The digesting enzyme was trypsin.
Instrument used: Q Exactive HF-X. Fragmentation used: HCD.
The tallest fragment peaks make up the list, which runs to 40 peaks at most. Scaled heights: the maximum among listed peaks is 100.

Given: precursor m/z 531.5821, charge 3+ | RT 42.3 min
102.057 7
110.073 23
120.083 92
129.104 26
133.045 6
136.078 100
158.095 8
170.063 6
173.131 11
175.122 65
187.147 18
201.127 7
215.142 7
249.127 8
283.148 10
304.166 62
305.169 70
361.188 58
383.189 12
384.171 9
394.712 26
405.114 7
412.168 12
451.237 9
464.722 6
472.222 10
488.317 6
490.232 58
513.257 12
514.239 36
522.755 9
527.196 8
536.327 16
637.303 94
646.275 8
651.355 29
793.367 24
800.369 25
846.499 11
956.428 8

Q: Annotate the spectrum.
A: y(1) +R = 175.12, y(2) +E = 304.17, y(3) +G = 361.19, y(4) +E = 490.23, y(5) +F = 637.30, y(6) +Y = 800.37, b(6) = 793.37, b(7) +Y = 956.43, y(1)-NH3 = 158.10, y(4)-H2O = 472.22, int EDC[Carbamidomethyl] = 405.11, imm(E) = 102.06, imm(F) = 120.08, imm(C(cam)) = 133.05, imm(Y) = 136.08

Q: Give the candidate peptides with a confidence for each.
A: LKEDC[Carbamidomethyl]FYFEGER
Est. probability: 0.98

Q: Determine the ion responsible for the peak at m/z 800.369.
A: The m/z 800.369 peak is y(6), meaning the last 6 residues (YFEGER), charge 1+.

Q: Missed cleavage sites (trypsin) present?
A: 1 altogether: after K2.

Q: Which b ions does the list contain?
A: b6 and b7.